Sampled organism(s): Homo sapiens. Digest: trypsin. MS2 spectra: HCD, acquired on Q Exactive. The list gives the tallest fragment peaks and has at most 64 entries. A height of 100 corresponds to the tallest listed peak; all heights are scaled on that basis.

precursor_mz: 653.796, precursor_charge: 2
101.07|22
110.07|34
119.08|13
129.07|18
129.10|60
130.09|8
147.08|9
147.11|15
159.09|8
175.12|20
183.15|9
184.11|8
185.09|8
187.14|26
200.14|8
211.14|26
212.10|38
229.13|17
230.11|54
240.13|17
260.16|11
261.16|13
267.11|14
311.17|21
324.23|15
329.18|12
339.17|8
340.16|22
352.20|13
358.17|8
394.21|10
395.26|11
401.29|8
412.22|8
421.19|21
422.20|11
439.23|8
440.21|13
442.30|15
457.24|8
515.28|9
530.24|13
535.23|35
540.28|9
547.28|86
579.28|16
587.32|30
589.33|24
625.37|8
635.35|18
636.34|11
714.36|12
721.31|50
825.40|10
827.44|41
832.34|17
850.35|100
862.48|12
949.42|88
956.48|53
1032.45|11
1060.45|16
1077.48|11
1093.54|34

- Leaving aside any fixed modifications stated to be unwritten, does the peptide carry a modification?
  Yes, report carbamidomethylation on C9.

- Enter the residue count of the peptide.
  Residues: 11.

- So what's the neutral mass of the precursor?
  A neutral mass of 1305.577 Da follows from (m/z − 1.00728) × 2.

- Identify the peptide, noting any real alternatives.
  GATQVEWNC[Carbamidomethyl]NK
Certainty: 99%
Lower-ranked matches: none found

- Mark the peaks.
  * 101.07 = a2
* 129.07 = b2
* 129.10 = y1-H2O
* 130.09 = y1-NH3
* 147.11 = y1
* 159.09 = immonium W
* 212.10 = b3-H2O
* 230.11 = b3
* 261.16 = y2
* 311.17 = int(TQV-H2O)
* 329.18 = int(TQV)
* 340.16 = b4-H2O
* 358.17 = b4
* 421.19 = y3
* 439.23 = b5-H2O
* 440.21 = b5-NH3
* 457.24 = b5
* 530.24 = y8-H2O++
* 535.23 = y4
* 721.31 = y5
* 832.34 = y6-H2O
* 850.35 = y6
* 949.42 = y7
* 1060.45 = y8-NH3
* 1077.48 = y8

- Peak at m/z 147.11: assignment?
  At m/z 147.11 the ion is y1, which denotes the last residue (K), charge 1+.